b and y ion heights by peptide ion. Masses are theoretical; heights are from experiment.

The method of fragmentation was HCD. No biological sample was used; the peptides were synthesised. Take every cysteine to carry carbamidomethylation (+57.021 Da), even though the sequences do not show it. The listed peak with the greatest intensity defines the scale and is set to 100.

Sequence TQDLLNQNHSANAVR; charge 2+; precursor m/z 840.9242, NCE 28
175.12 39 y1
230.11 31 b2
345.14 84 b3
345.22 17 y3
458.22 55 b4
459.27 9 y4
530.30 17 y5
555.77 12 y10++
612.32 30 y11++
617.34 53 y6
668.86 79 y12++
726.37 54 y13++
754.40 40 y7
868.44 69 y8
996.50 59 y9
1110.54 100 y10
1223.62 33 y11